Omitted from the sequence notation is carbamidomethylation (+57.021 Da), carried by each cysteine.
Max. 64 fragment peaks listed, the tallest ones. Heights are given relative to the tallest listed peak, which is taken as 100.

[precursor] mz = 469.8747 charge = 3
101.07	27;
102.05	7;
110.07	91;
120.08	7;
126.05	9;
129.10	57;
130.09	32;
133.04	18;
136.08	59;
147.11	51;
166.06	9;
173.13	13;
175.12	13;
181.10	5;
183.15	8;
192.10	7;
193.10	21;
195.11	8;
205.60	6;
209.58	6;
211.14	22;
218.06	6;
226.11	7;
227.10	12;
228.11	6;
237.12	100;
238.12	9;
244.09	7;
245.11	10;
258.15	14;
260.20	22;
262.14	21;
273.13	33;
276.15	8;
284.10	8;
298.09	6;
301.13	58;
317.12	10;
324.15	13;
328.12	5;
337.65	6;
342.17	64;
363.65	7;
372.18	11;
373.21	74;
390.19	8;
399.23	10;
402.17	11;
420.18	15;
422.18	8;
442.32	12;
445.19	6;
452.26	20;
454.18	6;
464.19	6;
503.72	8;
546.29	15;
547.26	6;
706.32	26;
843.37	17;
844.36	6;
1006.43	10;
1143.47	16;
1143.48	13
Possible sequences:
1. TYHYHCGVQDK (99%)
Theoretical neutral mass: 1406.6037 Da
Precursor mass error: -1.0 ppm
Bonds covered: 7 of 10
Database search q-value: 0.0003
Order not fixed by the main ion series: T1-Y2, G7-Q9
Peak identities: {"101.07": "imm(Q)", "110.07": "imm(H)", "129.10": "y1-H2O", "130.09": "y1-NH3", "133.04": "imm(C(cam))", "136.08": "imm(Y)", "147.11": "y1", "237.12": "a2", "245.11": "y2-NH3", "262.14": "y2", "372.18": "y3-H2O", "402.17": "b3", "422.18": "y7^2", "445.19": "internal CGVQ", "503.72": "y8^2", "546.29": "y5", "706.32": "y6", "843.37": "y7", "1006.43": "y8", "1143.48": "y9"}

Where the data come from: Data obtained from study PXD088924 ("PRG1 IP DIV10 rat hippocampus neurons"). The sample was prepared from Rattus norvegicus. The sample: material: primary hippocampal neurons, immunoprecipitate; time: 10 days in vitro. Enzyme used for proteolysis: trypsin. MS used: Q Exactive HF-X. Where isotope peaks gave a fragment's charge, it was converted to its singly charged m/z.